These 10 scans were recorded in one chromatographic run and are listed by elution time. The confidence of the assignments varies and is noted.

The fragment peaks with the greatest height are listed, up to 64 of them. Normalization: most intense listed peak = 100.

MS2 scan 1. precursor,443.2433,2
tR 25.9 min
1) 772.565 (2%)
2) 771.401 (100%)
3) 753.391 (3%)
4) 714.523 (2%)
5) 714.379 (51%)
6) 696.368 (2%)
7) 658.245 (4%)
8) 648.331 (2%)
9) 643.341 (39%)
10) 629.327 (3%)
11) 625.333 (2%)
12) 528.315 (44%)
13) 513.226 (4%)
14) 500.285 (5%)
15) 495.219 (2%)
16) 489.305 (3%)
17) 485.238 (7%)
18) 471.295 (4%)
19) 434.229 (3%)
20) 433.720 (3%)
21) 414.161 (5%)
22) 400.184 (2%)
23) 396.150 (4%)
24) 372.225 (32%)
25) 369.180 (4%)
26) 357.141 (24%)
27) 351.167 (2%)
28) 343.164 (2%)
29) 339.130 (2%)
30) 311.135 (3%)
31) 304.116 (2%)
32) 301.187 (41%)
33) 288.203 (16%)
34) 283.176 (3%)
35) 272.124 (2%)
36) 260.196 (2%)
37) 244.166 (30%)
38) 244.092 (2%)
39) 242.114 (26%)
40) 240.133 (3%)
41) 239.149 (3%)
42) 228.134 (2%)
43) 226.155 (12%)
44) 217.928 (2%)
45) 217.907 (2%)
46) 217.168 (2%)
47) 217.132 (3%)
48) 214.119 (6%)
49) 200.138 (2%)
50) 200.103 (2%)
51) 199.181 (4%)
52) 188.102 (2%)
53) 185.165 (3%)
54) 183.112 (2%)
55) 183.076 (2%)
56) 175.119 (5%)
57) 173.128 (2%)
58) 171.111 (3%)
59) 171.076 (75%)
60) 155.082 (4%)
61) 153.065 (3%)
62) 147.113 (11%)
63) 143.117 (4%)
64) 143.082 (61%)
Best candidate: AATAAAQGPK
Estimated confidence: about even
Ion assignments: 143.08 (b2) | 147.11 (y1) | 214.12 (internal AAA) | 226.16 (y2-H2O) | 244.17 (y2) | 283.18 (y3-H2O) | 301.19 (y3) | 500.29 (y5) | 625.33 (y7-NH3)

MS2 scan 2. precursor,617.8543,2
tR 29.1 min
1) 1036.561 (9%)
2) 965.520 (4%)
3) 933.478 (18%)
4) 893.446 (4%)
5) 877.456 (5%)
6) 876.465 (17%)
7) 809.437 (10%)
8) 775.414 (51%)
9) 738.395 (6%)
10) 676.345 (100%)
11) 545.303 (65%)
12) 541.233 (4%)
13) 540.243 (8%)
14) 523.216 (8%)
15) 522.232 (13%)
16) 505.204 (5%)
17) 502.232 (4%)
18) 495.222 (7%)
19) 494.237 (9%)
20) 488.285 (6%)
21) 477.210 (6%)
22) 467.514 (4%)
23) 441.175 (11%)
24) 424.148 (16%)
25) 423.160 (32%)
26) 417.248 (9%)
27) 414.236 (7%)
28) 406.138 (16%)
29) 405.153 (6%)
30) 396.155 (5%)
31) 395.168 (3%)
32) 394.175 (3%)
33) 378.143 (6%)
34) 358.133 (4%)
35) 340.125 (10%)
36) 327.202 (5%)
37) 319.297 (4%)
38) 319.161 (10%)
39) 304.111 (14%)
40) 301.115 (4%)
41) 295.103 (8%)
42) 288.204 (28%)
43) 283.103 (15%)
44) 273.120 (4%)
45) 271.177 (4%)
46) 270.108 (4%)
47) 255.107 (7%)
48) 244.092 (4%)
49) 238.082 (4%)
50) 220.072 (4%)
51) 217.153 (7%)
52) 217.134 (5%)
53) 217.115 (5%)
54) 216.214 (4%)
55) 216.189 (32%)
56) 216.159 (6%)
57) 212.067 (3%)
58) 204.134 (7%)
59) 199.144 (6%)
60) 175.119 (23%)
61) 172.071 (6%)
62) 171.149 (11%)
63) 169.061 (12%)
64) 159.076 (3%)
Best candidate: RSFRSLAELR
Estimated confidence: more likely than not
Ion assignments: 175.12 (y1) | 271.18 (y2-NH3) | 288.20 (y2) | 414.24 (y7-NH3(2+)) | 417.25 (y3) | 488.29 (y4)

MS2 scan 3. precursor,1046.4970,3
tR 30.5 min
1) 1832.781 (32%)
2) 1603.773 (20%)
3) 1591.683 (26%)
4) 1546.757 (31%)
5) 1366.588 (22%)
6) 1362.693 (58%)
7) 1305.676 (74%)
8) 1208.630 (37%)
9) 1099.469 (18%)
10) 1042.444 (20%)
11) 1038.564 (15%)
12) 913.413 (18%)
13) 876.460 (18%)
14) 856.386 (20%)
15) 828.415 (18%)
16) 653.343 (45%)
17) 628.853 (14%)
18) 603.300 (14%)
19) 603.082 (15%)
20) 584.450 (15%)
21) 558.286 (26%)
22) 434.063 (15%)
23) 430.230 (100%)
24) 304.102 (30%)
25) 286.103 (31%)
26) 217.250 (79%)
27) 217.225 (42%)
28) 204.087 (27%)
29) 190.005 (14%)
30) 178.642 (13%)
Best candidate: no confident match

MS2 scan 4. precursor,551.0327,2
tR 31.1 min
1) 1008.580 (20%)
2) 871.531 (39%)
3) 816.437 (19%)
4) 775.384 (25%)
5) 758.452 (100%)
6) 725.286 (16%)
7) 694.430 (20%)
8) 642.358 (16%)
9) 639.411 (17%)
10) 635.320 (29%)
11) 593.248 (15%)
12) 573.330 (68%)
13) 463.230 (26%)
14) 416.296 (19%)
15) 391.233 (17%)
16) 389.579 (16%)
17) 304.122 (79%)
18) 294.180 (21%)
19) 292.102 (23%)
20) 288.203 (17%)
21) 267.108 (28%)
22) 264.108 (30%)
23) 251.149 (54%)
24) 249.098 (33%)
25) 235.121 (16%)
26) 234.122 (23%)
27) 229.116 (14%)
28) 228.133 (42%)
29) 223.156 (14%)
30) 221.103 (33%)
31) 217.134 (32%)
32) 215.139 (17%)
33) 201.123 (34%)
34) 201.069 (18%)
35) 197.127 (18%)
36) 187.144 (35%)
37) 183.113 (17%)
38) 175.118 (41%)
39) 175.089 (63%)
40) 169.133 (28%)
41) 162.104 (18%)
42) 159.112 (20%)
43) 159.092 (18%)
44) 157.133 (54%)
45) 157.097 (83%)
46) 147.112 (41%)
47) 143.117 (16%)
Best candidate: no confident match

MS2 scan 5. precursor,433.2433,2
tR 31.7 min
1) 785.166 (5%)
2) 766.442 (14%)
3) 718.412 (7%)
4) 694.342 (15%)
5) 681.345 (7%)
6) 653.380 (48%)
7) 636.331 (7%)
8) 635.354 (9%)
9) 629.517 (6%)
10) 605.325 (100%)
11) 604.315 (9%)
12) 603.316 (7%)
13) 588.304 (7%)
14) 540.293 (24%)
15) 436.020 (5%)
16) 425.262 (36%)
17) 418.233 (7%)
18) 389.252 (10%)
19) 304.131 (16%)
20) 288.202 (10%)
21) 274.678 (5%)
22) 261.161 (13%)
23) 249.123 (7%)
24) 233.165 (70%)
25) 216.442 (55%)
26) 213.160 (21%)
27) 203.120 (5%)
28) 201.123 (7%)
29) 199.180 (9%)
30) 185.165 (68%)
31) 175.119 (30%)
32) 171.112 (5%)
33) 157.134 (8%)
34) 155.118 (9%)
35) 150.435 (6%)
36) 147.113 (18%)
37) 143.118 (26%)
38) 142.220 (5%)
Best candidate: FISETLR
Estimated confidence: highly likely
Modifications: none
Elemental formula: C39H64N10O12
Monoisotopic mass: 864.4705 Da
Mass error: +1.8 ppm
From protein: Plectin (PLEC, A0A3Q1MRS3)
Ion assignments: 175.12 (y1) | 233.17 (a2) | 261.16 (b2) | 288.20 (y2) | 389.25 (y3) | 588.30 (y5-NH3) | 605.33 (y5) | 718.41 (y6)

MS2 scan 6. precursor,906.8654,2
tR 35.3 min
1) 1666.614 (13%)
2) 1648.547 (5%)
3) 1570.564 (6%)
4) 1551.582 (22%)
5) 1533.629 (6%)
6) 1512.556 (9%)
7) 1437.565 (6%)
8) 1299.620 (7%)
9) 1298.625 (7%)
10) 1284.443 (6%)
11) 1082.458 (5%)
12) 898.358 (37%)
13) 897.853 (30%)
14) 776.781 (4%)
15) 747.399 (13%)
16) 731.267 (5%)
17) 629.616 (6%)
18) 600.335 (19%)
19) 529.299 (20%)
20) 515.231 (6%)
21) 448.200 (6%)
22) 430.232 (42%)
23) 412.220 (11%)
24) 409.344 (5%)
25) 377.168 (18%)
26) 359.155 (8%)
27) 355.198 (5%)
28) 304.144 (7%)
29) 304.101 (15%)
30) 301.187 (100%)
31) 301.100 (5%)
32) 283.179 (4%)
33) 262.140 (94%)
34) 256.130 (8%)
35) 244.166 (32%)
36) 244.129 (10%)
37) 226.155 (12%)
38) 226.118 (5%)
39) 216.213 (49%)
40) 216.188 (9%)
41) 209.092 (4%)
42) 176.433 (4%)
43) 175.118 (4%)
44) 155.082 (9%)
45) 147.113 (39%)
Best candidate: none found

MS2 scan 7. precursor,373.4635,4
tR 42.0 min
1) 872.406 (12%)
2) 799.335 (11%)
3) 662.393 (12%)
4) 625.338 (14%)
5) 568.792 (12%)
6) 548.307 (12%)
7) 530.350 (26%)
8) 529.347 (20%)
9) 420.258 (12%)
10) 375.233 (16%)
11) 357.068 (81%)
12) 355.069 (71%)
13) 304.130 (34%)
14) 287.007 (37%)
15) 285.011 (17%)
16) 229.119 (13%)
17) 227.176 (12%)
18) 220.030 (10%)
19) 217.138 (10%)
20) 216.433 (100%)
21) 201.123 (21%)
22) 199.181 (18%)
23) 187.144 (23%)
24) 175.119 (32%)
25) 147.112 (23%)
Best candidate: not identified

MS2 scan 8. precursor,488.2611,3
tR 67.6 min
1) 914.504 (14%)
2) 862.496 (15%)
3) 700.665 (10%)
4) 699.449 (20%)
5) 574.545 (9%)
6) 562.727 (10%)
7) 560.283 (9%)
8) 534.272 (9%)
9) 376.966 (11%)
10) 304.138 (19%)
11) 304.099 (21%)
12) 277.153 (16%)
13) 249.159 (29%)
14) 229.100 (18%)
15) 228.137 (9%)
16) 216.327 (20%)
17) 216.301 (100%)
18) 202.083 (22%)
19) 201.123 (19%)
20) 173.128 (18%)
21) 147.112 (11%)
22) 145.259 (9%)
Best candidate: SNFSILQLHEFK
Estimated confidence: highly likely
Modifications: none
Elemental formula: C68H103N17O19
Monoisotopic mass: 1461.7616 Da
Mass error: -0.1 ppm
Ion assignments: 147.11 (y1) | 202.08 (b2) | 277.15 (y2-NH3) | 560.28 (y4) | 914.50 (y7)

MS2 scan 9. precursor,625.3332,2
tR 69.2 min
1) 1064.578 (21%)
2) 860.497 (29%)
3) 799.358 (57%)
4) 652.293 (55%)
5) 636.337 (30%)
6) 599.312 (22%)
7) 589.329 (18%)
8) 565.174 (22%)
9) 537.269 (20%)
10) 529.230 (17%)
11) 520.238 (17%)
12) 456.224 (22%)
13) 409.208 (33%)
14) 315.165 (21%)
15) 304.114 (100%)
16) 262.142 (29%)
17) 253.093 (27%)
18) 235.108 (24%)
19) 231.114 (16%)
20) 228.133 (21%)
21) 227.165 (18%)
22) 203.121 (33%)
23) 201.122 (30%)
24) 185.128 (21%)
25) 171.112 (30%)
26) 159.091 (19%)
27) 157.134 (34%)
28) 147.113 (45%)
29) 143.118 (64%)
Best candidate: LNSWIVFNEK
Estimated confidence: highly likely
Modifications: none
Elemental formula: C59H88N14O16
Monoisotopic mass: 1248.6503 Da
Mass error: +1.3 ppm
Ion assignments: 147.11 (y1) | 159.09 (immonium W) | 228.13 (b2) | 315.17 (b3) | 520.24 (y4-NH3) | 537.27 (y4) | 636.34 (y5)

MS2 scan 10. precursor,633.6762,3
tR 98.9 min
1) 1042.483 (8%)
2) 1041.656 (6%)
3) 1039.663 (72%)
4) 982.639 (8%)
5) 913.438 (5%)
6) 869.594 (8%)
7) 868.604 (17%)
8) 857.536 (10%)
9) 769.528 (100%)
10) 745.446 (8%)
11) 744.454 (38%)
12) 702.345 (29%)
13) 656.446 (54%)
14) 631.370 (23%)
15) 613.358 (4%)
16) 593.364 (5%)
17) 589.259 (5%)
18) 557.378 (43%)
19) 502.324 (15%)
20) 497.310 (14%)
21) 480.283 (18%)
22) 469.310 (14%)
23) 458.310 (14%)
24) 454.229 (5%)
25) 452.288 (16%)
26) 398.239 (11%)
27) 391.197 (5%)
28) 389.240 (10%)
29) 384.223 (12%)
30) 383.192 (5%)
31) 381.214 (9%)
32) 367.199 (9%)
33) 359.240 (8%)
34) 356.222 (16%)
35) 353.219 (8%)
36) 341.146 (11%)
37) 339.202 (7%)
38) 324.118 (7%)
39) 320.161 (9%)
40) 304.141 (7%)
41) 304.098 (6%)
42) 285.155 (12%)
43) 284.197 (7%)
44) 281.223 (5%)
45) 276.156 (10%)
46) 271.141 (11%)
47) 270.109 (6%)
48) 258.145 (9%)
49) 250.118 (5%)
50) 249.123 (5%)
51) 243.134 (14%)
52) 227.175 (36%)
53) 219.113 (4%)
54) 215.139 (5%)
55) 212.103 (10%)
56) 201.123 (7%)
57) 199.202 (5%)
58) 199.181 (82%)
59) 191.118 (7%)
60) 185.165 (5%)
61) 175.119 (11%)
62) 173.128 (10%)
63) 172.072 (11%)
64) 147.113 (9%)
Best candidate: unidentified
Some peaks fit a peptide that may have been co-isolated: LLGNVLVVVLAR (2+), giving 175.12 (y1) | 227.18 (b2) | 284.20 (b3) | 359.24 (y3) | 398.24 (b4) | 458.31 (y4) | 497.31 (b5) | 557.38 (y5) | 656.45 (y6) | 769.53 (y7) | 982.64 (y9) | 1039.66 (y10)

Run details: Sample source (organism): Bos taurus. Sample conditions: material: anterior pituitary; time: 21 weeks of age. The protease here was trypsin. Tandem mass spectra were obtained on Q Exactive HF by means of HCD fragmentation.